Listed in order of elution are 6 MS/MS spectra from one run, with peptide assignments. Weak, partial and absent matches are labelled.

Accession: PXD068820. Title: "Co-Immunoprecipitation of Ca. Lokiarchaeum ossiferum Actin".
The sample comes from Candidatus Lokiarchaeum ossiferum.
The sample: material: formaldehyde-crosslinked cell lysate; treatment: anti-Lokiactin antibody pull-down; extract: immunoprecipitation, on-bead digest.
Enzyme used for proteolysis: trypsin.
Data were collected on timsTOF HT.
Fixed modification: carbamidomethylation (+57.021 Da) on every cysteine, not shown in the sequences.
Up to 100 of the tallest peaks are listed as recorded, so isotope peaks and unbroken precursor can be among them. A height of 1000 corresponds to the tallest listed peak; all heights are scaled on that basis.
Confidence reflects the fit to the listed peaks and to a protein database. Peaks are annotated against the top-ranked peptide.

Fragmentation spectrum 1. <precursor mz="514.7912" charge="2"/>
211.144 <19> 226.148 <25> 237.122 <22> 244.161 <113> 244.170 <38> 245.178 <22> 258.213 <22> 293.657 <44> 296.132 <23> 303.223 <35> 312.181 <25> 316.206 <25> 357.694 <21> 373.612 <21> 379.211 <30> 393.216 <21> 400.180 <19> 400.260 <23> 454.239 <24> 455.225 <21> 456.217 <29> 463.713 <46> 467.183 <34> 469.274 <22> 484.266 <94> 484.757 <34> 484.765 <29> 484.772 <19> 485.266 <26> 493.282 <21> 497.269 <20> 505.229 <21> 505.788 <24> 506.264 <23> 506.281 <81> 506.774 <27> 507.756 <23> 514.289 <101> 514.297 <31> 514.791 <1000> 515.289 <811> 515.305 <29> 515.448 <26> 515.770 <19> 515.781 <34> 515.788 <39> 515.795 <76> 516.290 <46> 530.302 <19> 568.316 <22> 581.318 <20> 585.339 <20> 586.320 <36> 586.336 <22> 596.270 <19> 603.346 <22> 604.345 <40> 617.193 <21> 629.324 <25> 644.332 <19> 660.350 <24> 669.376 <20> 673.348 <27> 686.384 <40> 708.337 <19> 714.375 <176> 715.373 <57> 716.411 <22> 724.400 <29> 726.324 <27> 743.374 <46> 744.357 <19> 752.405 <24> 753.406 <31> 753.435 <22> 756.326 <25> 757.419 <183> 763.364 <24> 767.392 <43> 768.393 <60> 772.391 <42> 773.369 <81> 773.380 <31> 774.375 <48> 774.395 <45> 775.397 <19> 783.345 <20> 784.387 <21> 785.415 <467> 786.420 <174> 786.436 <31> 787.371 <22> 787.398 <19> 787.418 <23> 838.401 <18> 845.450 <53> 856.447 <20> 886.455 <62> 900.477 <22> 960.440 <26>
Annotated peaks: 244.161: y2 | 357.694: b6²⁺ | 393.216: b7²⁺ | 505.788: p-H2O²⁺ | 506.281: p-NH3²⁺ | 514.791: p²⁺ | 515.289: p²⁺ isotope | 530.302: y5 | 568.316: b5-H2O | 586.320: b5 | 673.348: y6 | 686.384: a6 | 714.375: b6 | 715.373: b6 isotope | 757.419: a7 | 767.392: b7-H2O | 768.393: b7-NH3 | 785.415: b7 | 786.420: b7 isotope | 787.398: y7 | 900.477: y8
Best hit: KLNE[+14.0157]SQAPK [tentative, 60%] or K[+14.0157]LNESQAPK [speculative, 30%]
Too few site-determining ions to place the modification firmly.

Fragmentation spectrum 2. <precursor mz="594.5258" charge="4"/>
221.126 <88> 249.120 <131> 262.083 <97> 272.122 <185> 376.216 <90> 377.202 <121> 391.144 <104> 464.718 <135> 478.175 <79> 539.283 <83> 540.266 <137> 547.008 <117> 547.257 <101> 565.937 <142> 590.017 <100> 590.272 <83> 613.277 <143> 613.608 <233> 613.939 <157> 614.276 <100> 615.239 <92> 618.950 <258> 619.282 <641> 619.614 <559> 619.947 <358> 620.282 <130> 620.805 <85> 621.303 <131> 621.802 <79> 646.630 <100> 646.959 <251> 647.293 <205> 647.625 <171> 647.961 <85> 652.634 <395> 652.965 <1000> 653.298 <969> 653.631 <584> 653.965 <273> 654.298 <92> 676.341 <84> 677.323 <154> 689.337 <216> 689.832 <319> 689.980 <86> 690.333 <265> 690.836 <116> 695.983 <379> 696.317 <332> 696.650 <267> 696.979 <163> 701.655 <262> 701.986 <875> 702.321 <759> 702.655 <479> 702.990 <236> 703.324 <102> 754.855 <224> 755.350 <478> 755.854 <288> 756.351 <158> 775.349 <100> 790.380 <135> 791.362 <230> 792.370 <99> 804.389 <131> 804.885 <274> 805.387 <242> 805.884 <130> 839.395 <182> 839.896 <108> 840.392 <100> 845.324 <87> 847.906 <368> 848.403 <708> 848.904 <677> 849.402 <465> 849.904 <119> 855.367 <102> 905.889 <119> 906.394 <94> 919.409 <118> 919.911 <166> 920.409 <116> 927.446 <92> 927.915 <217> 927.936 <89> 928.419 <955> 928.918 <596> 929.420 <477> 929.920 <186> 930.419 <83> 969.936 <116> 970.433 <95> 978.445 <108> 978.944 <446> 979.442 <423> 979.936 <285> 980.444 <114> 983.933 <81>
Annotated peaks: 272.122: b3 | 377.202: y3 | 464.718: y7²⁺ | 540.266: y4 | 565.937: y14³⁺ | 590.017: p-H2O⁴⁺ | 590.272: p-NH3⁴⁺ | 619.282: y15³⁺ | 619.614: y15³⁺ isotope | 619.947: y15³⁺ 2nd isotope | 620.282: y15³⁺ 3rd isotope | 621.303: y10²⁺ | 621.802: y10²⁺ isotope | 652.965: y16³⁺ | 653.298: y16³⁺ isotope | 653.631: y16³⁺ 2nd isotope | 653.965: y16³⁺ 3rd isotope | 677.323: y5 | 689.832: y11²⁺ | 690.333: y11²⁺ isotope | 690.836: y11²⁺ 2nd isotope | 701.986: y17³⁺ | 702.321: y17³⁺ isotope | 702.655: y17³⁺ 2nd isotope | 702.990: y17³⁺ 3rd isotope | 755.350: y12²⁺ | 755.854: y12²⁺ isotope | 756.351: y12²⁺ 2nd isotope | 791.362: y6 | 792.370: y6 isotope | 804.885: y13²⁺ | 805.387: y13²⁺ isotope | 805.884: y13²⁺ 2nd isotope | 839.395: y14-H2O²⁺ | 839.896: y14-H2O²⁺ isotope | 840.392: y14-H2O²⁺ 2nd isotope | 848.403: y14²⁺ | 848.904: y14²⁺ isotope | 849.402: y14²⁺ 2nd isotope | 849.904: y14²⁺ 3rd isotope | 919.409: y15-H2O²⁺ | 919.911: y15-NH3²⁺ | 920.409: y15-NH3²⁺ isotope | 928.419: y7 | 929.420: y7 isotope | 930.419: y7 2nd isotope | 969.936: y16-H2O²⁺ | 970.433: y16-H2O²⁺ isotope | 978.944: y16²⁺ | 979.442: y16²⁺ isotope | 979.936: y16²⁺ 2nd isotope | 980.444: y16²⁺ 3rd isotope
Best hit: GDVFTCSVMHEALHNHYTQ[+0.9840]K [good, 90%] or GDVFTCSVMHEALHN[+0.9840]HYTQK [speculative, 10%]
Too few site-determining ions to place the modification firmly.
Precursor error: +11.4 ppm
Cleavages seen: 13 of 19
Order not shown by the fragments: G1-V3, E11-L13, T18-K20

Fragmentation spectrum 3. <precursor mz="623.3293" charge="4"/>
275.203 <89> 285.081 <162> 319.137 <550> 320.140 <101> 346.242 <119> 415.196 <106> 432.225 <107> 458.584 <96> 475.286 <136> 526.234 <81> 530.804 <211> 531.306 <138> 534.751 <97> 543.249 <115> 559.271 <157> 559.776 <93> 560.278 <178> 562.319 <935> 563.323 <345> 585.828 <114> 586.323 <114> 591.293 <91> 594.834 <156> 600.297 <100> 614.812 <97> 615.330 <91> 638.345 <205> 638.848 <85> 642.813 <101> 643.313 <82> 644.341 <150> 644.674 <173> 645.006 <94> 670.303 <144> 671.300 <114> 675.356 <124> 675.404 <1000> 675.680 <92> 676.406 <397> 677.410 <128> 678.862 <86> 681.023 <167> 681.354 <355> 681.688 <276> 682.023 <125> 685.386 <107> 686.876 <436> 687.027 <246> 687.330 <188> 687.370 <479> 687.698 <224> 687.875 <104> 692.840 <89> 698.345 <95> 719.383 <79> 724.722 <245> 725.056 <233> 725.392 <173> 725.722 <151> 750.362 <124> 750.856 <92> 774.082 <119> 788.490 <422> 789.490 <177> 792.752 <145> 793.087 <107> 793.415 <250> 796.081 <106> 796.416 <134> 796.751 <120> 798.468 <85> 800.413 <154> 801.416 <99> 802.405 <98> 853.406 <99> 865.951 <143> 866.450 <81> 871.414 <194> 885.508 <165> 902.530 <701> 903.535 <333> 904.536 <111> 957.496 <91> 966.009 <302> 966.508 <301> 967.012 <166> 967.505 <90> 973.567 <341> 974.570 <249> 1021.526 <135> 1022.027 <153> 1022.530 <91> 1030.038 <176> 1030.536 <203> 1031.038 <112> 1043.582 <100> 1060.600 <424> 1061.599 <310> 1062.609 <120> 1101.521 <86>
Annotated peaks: 319.137: b3 | 320.140: b3 isotope | 346.242: y3 | 415.196: b4-NH3 | 432.225: b4 | 530.804: y10²⁺ | 531.306: y10²⁺ isotope | 560.278: b5 | 585.828: y11-H2O²⁺ | 586.323: y11-NH3²⁺ | 594.834: y11²⁺ | 615.330: y17³⁺ | 638.345: y12²⁺ | 638.848: y12²⁺ isotope | 642.813: b12-H2O²⁺ | 643.313: b12-H2O²⁺ isotope | 644.341: y18³⁺ | 644.674: y18³⁺ isotope | 645.006: y18³⁺ 2nd isotope | 686.876: y13²⁺ | 687.027: y19³⁺ | 724.722: y20³⁺ | 725.056: y20³⁺ isotope | 725.392: y20³⁺ 2nd isotope | 725.722: y20³⁺ 3rd isotope | 750.362: b14-H2O²⁺ | 792.752: y22³⁺ | 793.087: y22³⁺ isotope | 793.415: y22³⁺ 2nd isotope | 865.951: y16²⁺ | 866.450: y16²⁺ isotope | 957.496: y18-NH3²⁺ | 966.009: y18²⁺ | 966.508: y18²⁺ isotope | 967.012: y18²⁺ 2nd isotope | 967.505: y18²⁺ 3rd isotope | 973.567: y9 | 974.570: y9 isotope | 1021.526: y19-NH3²⁺ | 1022.027: y19-NH3²⁺ isotope | 1022.530: y19-NH3²⁺ 2nd isotope | 1030.038: y19²⁺ | 1030.536: y19²⁺ isotope | 1031.038: y19²⁺ 2nd isotope | 1043.582: y10-NH3 | 1060.600: y10 | 1061.599: y10 isotope | 1062.609: y10 2nd isotope | 1101.521: b10-NH3
Best hit: NGFIQSLKDDPSQSTNVLGE[+14.0157]AKK [tentative, 45%]

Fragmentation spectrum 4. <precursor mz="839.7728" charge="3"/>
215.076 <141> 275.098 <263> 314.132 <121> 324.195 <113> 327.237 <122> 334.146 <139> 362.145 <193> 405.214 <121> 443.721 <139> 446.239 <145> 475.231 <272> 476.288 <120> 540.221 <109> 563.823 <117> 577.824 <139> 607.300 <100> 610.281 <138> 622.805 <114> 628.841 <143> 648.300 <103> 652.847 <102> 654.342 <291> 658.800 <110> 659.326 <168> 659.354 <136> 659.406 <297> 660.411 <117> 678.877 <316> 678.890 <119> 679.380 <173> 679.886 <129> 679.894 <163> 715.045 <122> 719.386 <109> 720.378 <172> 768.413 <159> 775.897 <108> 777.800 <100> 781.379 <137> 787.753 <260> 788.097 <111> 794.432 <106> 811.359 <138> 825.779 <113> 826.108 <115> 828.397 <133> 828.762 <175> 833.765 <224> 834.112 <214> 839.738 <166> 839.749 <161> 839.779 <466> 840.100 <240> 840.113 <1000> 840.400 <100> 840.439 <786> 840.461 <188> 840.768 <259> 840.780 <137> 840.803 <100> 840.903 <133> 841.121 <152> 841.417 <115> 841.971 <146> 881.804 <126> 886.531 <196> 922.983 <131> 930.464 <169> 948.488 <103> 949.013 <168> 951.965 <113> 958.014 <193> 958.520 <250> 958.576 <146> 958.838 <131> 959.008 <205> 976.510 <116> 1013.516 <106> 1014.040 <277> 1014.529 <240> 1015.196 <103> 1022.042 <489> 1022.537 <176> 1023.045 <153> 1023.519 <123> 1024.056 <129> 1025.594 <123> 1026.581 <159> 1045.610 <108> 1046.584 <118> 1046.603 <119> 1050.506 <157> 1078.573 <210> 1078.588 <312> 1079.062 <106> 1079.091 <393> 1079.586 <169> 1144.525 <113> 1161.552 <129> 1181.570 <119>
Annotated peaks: 215.076: b2 | 334.146: a3 | 362.145: b3 | 446.239: int GFIQ | 475.231: b4 | 577.824: y11-H2O²⁺ | 659.406: y6 | 660.411: y6 isotope | 678.877: y13²⁺ | 679.380: y13²⁺ isotope | 679.886: y13²⁺ 2nd isotope | 719.386: y20³⁺ | 768.413: y21³⁺ | 833.765: p-H2O³⁺ | 886.531: y8 | 949.013: y18-H2O²⁺ | 958.014: y18²⁺ | 958.520: y18²⁺ isotope | 1013.516: b19-NH3²⁺ | 1022.042: y19²⁺ | 1022.537: y19²⁺ isotope | 1023.045: y19²⁺ 2nd isotope | 1026.581: y10-H2O | 1078.588: y20²⁺ | 1079.091: y20²⁺ isotope | 1079.586: y20²⁺ 2nd isotope | 1144.525: b10-NH3 | 1161.552: b10
Best hit: [+43.0058]-NGFIQSLKDDPSQSANLLAEAKK [speculative, 30%]

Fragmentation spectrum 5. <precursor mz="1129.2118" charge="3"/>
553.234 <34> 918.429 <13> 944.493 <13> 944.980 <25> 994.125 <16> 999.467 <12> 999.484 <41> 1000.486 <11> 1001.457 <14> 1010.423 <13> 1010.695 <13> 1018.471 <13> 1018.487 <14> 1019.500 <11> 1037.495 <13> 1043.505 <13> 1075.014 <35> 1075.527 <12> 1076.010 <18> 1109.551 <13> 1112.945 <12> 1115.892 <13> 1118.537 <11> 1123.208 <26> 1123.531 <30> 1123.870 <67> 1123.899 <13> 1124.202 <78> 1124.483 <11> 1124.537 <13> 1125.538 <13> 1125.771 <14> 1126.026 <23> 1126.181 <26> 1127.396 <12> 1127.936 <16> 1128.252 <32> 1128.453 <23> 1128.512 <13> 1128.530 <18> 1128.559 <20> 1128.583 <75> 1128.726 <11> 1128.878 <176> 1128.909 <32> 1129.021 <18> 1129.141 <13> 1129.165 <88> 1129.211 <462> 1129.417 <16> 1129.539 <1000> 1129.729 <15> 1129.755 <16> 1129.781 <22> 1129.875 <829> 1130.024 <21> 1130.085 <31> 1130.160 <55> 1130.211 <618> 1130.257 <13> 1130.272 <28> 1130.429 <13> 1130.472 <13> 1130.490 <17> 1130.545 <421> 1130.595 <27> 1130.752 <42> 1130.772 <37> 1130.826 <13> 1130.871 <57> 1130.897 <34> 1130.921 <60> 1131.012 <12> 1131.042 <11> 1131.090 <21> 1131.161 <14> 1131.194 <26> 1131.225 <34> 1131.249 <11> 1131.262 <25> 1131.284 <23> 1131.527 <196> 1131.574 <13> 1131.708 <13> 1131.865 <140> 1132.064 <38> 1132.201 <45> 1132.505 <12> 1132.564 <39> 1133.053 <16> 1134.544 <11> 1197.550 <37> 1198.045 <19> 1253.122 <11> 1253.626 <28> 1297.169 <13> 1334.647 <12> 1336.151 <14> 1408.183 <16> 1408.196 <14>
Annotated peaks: 553.234: b5-H2O | 944.980: y16²⁺ | 1010.423: b8 | 1018.487: y17²⁺ | 1043.505: y26³⁺ | 1123.208: p-H2O³⁺ | 1129.211: p³⁺ | 1129.539: p³⁺ isotope | 1132.064: y19²⁺ | 1132.564: y19²⁺ isotope | 1253.122: y21²⁺ | 1253.626: y21²⁺ isotope | 1408.183: y23²⁺
Best hit: EQQNAFYEILNM[+15.9949]PN[+0.9840]LNEEQRN[+0.9840]GFIQSLK [speculative, 15%] or EQQNAFYEILNM[+15.9949]PNLN[+0.9840]EEQRN[+0.9840]GFIQSLK [speculative, 15%] or EQQNAFYEILNM[+15.9949]PNLNEEQRN[+0.9840]GFIQ[+0.9840]SLK [speculative, 15%] or EQQNAFYEILNM[+15.9949]PNLNEEQ[+0.9840]RN[+0.9840]GFIQSLK [speculative, 10%]
Too few site-determining ions to place the modification firmly.

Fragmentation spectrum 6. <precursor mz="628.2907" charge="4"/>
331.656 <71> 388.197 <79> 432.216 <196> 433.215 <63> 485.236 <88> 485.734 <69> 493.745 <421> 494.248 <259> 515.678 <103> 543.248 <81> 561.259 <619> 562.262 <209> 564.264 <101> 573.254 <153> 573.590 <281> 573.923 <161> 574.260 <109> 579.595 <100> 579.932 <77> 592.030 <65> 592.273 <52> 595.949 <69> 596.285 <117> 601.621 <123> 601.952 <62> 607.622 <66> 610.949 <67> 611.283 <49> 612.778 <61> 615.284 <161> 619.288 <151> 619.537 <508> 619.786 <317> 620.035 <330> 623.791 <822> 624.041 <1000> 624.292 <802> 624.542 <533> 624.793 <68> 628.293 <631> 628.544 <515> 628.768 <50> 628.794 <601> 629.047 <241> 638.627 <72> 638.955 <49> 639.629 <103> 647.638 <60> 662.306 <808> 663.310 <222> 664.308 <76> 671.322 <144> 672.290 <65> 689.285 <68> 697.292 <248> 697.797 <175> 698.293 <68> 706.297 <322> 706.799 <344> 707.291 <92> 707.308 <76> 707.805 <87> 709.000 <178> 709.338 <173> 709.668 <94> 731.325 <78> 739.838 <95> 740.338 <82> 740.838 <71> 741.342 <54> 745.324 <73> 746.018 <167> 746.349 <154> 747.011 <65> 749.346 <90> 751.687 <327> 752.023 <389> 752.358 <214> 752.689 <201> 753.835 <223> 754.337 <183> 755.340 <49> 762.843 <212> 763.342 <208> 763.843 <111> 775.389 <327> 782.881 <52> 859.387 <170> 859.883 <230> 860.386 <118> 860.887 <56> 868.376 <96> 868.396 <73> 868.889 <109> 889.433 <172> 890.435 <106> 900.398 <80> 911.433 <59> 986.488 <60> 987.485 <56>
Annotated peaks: 331.656: y5²⁺ | 388.197: y6²⁺ | 432.216: y3 | 485.236: y8-NH3²⁺ | 485.734: y8-NH3²⁺ isotope | 493.745: y8²⁺ | 494.248: y8²⁺ isotope | 543.248: y4-H2O | 561.259: y4 | 562.262: y4 isotope | 623.791: p-H2O⁴⁺ | 624.041: p-NH3⁴⁺ | 624.292: p-NH3⁴⁺ isotope | 624.542: p-NH3⁴⁺ 2nd isotope | 624.793: p-NH3⁴⁺ 3rd isotope | 628.293: p⁴⁺ | 628.544: p⁴⁺ isotope | 628.794: p⁴⁺ 2nd isotope | 629.047: p⁴⁺ 3rd isotope | 662.306: y5 | 663.310: y5 isotope | 664.308: y5 2nd isotope | 697.292: b11-H2O²⁺ | 697.797: b11-H2O²⁺ isotope | 698.293: b11-H2O²⁺ 2nd isotope | 706.297: b11²⁺ | 706.799: b11²⁺ isotope | 709.000: y17³⁺ | 709.338: y17³⁺ isotope | 709.668: y17³⁺ 2nd isotope | 751.687: y18³⁺ | 752.023: y18³⁺ isotope | 752.358: y18³⁺ 2nd isotope | 752.689: y18³⁺ 3rd isotope | 753.835: b12-H2O²⁺ | 754.337: b12-H2O²⁺ isotope | 762.843: b12²⁺ | 763.342: b12²⁺ isotope | 763.843: b12²⁺ 2nd isotope | 775.389: y6 | 859.387: b14-H2O²⁺ | 859.883: b14-NH3²⁺ | 860.386: b14-NH3²⁺ isotope | 860.887: b14-NH3²⁺ 2nd isotope | 868.396: b14²⁺ | 889.433: y7 | 890.435: y7 isotope | 986.488: y8 | 987.485: y8 isotope
Best hit: EQQNAFYEILHLPNLTEEQR, carrying a calcium ion in place of two protons (+37.947 Da) at an undetermined site [good, 90%]